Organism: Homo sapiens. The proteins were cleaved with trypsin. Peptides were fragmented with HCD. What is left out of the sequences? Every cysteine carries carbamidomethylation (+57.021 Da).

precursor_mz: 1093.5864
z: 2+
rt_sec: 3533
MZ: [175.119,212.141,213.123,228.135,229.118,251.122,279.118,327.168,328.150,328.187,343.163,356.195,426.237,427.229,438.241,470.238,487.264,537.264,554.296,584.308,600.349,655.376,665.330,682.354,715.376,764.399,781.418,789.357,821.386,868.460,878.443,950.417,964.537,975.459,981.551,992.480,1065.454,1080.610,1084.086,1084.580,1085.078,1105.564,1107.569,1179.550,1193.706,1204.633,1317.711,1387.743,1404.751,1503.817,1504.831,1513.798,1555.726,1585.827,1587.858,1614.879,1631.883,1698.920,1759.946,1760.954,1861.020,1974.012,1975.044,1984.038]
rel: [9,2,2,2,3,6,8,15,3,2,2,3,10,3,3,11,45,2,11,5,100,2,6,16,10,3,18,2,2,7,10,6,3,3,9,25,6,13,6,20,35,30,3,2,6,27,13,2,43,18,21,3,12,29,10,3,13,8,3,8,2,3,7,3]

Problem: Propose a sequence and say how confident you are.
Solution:
  (+42.01)-GIDVQQVSLVINYDLPTNR, probability 99%

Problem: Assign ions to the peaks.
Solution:
175.119,y1
487.264,y4
600.349,y5
715.376,y6
878.443,y7
992.480,y8
1105.564,y9
1204.633,y10
1317.711,y11
1404.751,y12
1503.817,y13
1631.883,y14
1759.946,y15
1974.012,y17
213.123,b2
328.150,b3
470.238,y4-NH3
975.459,y8-NH3
537.264,b5-H2O
665.330,b6-H2O
764.399,b7-H2O
1084.580,p-H2O++
1085.078,p-NH3++
228.135,internal-VQ
229.118,internal-ID
328.187,internal-IDV
343.163,internal-DVQ
356.195,internal-VQQ
426.237,internal-LPTN
1504.831,y13 iso1

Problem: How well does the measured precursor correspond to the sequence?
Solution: The expected m/z is 1093.5762, making the error +9.3 ppm.

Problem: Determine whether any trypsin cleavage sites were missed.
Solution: No missed cleavages.